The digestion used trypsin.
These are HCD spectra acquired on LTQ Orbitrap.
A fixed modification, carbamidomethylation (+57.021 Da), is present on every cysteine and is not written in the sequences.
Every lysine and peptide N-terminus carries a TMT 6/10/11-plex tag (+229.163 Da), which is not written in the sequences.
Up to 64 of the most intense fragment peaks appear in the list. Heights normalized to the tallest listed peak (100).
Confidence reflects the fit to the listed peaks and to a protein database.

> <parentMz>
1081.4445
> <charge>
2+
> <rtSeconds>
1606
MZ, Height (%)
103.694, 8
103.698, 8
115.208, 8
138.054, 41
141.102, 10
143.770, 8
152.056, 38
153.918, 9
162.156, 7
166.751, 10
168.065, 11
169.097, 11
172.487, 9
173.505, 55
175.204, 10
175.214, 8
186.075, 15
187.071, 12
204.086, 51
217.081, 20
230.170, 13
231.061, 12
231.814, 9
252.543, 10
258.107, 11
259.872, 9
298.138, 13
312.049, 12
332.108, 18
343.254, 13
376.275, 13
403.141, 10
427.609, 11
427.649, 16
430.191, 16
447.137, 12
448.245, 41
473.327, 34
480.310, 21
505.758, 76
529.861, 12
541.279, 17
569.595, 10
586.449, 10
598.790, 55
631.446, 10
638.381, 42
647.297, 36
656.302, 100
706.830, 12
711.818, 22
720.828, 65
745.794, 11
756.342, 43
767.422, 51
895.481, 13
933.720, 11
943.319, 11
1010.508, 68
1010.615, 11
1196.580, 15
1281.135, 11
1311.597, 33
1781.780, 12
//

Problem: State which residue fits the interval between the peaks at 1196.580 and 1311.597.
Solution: For a gap of 115.017, the match is aspartate (D), with residue mass 115.027.

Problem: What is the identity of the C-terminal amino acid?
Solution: That is aspartate (D).

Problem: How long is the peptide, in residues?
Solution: Peptide length = 18 residues.

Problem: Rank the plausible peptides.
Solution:
#1 LHSAEQDADDEAADDTDD - 99%

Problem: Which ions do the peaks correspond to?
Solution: b1 343.25; b2 480.31; b4 638.38; b5 767.42; b6 895.48; b7 1010.51; b9 1196.58; b9(2+) 598.79; b10 1311.60; b10(2+) 656.30; b11(2+) 720.83; b12(2+) 756.34; y2-H2O 231.06; y3-H2O 332.11; y4-H2O 447.14; b10-H2O(2+) 647.30; b11-H2O(2+) 711.82; internal DA 187.07; internal DT 217.08; internal EQ 258.11; cleaved tag 230.17

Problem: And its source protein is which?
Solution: (E3-independent) E2 ubiquitin-conjugating enzyme (UBE2O, Q9C0C9), residues 473 to 490.

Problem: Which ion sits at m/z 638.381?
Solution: mz=638.381; ion=b4; description=the first 4 residues (LHSA), charge 1+

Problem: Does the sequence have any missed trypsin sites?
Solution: No.